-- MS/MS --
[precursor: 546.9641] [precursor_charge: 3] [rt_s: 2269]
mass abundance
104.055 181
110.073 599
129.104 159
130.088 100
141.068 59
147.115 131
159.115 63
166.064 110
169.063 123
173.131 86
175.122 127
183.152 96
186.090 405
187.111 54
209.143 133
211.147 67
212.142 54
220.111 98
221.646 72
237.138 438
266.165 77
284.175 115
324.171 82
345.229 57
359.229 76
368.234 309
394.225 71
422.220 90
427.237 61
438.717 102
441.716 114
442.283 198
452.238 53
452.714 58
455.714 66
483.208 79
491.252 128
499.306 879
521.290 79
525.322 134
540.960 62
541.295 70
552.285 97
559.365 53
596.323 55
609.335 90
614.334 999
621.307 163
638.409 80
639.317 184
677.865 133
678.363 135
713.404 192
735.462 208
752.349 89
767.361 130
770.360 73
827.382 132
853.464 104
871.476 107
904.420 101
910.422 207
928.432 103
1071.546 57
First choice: GQVHVMDHPLIQHK
ID confidence: confident, 99%
PTMs: none
Matched intensity: 39%
Cleavages seen: 10 of 13
Protein: Uracil phosphoribosyltransferase (upp, A0A2X0SG18)
Position in protein: 4-17
Taxon: Brochothrix thermosphacta
Precursor neutral mass: 1637.870 Da
Residues whose order the peaks leave open: G1-Q2, M6-D7, I11-Q12
Marked peaks:
mz,ion
104.055,imm. M
110.073,imm. H
129.104,y1-H2O
130.088,y1-NH3
147.115,y1
169.063,b2-NH3
186.090,b2
266.165,y2-H2O
284.175,y2
368.234,y6++
394.225,y3-H2O
422.220,b4
452.714,b8++
483.208,int. HVMD
521.290,b5
525.322,y4
540.960,precursor-H2O+++
541.295,precursor-H2O+++ M+1
609.335,y10++
638.409,y5
677.865,y11++
678.363,b12++
735.462,y6
767.361,b7
904.420,b8
Looks chimeric with: VHSVESMGTVDGPGIR [z=3] - y1 175.122, b2 237.138, b3 324.171, y3 345.229, y4 442.283, y5 499.306, b5 552.285, y6 614.334, b6 639.317, y7 713.404, b7 770.360, b8 827.382, y9 871.476, b9 928.432

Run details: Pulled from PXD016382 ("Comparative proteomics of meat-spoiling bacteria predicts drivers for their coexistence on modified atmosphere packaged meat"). Conditions of this sample: material: bacterial cells; medium: meat simulation medium; time: exponential growth phase. Cleavage enzyme: trypsin. The fragmentation method was HCD, and the measurements were made on Q Exactive HF-X.